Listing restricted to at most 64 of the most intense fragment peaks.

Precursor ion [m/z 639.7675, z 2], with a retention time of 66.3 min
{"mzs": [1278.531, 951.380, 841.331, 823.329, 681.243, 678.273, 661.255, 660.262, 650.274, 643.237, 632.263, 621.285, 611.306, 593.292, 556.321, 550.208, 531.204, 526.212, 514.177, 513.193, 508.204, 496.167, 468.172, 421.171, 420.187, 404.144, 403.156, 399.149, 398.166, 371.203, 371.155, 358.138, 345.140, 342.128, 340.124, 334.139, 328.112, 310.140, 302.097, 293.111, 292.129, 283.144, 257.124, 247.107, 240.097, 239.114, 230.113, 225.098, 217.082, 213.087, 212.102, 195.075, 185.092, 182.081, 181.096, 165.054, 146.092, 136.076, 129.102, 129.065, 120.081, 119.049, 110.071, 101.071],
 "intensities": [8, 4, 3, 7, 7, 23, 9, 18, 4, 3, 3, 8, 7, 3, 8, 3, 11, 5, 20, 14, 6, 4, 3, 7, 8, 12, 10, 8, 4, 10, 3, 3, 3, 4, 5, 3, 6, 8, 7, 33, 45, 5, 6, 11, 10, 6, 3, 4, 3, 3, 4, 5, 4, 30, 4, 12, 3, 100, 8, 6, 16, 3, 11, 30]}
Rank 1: QTDADFYQQY (99%)
Modified residues: none | Elemental formula: C57H75N13O21 | Theoretical neutral mass: 1277.5200 Da | Precursor error: +0.3 ppm | Precursor neutral mass: 1277.520 Da | Residues whose order the peaks leave open: Q1-T2, A4-D5
Explained peaks:
182.08	y1
310.14	y2
230.11	b2
345.14	b3
531.20	b5
678.27	b6
841.33	b7
292.13	y2-H2O
293.11	y2-NH3
420.19	y3-H2O
421.17	y3-NH3
212.10	b2-H2O
213.09	b2-NH3
328.11	b3-NH3
398.17	b4-H2O
399.15	b4-NH3
513.19	b5-H2O
514.18	b5-NH3
660.26	b6-H2O
823.33	b7-H2O
951.38	b8-H2O
101.07	a1
650.27	a6
1278.53	p
217.08	int. TD
257.12	int. QQ
302.10	int. DAD
334.14	int. ADF
120.08	Imm-F
136.08	Imm-Y

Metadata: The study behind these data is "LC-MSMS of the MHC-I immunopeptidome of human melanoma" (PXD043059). The sample was prepared from Homo sapiens. Experimental condition: extract: MHC class I immunoprecipitated peptides. These peptides were analyzed without prior protease digestion. Instrument: orbitrap.